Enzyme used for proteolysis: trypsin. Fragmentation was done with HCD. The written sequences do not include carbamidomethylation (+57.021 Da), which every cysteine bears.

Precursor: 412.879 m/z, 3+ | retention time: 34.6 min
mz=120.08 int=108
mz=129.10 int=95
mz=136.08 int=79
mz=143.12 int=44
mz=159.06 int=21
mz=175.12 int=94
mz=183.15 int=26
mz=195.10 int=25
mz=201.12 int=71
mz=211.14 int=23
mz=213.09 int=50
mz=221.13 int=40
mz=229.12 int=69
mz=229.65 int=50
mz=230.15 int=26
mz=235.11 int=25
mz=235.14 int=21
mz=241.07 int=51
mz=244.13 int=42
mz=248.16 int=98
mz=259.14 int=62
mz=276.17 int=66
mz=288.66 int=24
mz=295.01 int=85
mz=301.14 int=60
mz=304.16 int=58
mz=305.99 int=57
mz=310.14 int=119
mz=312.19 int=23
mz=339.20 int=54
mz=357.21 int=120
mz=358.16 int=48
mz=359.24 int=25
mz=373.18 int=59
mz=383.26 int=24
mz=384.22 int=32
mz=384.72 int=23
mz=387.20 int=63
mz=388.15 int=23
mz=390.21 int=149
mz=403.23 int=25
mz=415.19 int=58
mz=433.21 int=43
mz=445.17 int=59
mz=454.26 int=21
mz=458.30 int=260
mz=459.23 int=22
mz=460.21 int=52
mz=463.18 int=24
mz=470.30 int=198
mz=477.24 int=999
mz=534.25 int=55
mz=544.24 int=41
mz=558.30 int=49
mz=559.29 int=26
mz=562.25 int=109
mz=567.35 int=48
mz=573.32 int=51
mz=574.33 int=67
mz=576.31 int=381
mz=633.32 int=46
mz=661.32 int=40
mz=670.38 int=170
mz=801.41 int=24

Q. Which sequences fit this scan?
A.
* VEEFGVVSNTR (99%)

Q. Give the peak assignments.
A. 120.08 = Imm-F; 175.12 = y_1; 201.12 = a_2; 229.12 = b_2; 259.14 = y_2-NH3; 276.17 = y_2; 288.66 = y_5 2+; 304.16 = internal FGV; 358.16 = b_3; 373.18 = y_3-NH3; 390.21 = y_3; 403.23 = internal FGVV; 433.21 = internal EFGV; 459.23 = y_4-H2O; 460.21 = y_4-NH3; 463.18 = internal EEFG; 477.24 = y_4; 534.25 = a_5; 544.24 = b_5-H2O; 558.30 = y_5-H2O; 559.29 = y_5-NH3; 562.25 = b_5; 576.31 = y_5; 633.32 = a_6; 661.32 = b_6